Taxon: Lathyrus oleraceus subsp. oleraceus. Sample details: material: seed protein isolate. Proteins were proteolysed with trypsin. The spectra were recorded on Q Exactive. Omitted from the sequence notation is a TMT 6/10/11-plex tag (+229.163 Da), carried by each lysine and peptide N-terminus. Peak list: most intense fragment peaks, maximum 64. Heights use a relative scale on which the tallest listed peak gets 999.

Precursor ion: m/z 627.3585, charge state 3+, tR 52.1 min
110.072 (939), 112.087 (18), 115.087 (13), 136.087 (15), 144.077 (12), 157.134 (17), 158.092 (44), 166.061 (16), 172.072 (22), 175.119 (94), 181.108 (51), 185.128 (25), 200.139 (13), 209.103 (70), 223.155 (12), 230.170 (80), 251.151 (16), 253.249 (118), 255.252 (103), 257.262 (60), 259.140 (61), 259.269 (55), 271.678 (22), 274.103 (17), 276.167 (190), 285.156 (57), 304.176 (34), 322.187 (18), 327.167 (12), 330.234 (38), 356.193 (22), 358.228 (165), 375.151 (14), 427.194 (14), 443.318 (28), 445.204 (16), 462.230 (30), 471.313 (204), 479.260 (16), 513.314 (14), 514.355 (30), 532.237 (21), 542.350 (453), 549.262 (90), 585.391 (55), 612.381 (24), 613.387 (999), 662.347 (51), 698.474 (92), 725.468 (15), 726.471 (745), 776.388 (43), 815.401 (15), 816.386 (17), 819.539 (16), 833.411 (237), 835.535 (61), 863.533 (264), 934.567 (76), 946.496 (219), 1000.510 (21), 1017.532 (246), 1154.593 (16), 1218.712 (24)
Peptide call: QLAALHALGNISGETR
Chance of being right: 99%
Modified residues: only the fixed ones | Formula: C78[13C]4H139N24[15N]O25 | Calculated monoisotopic mass: 1879.0478 Da | Mass error: +3.1 ppm | Intensity explained: 92% | Cleavages seen: 14 of 15 | Protein: ARM repeat superfamily protein (KIW84_075582, A0A9D4VX26) | Residues: 360-375 | Organism: Pisum sativum | Precursor neutral mass: 1879.054 Da
Fragment ions:
175.12  y1
276.17  y2
462.23  y4
549.26  y5
662.35  y6
776.39  y7
833.41  y8
946.50  y9
1017.53  y10
1154.59  y11
358.23  b1
471.31  b2
542.35  b3
613.39  b4
726.47  b5
863.53  b6
934.57  b7
1218.71  b10
158.09  y1-NH3
259.14  y2-NH3
445.20  y4-NH3
532.24  y5-NH3
815.40  y8-H2O
816.39  y8-NH3
1000.51  y10-NH3
330.23  a1
443.32  a2
514.36  a3
585.39  a4
698.47  a5
835.54  a6
144.08  internal GN-CO
157.13  internal LA-CO
172.07  internal GN
181.11  internal HA-CO
185.13  internal LA
209.10  internal HA
223.16  internal LH-CO
251.15  internal LH
274.10  internal SGE
285.16  internal LGN
322.19  internal ALH
356.19  internal ALGN
375.15  internal SGET
110.07  H immonium
112.09  R-NH3 immonium
230.17  cleaved tag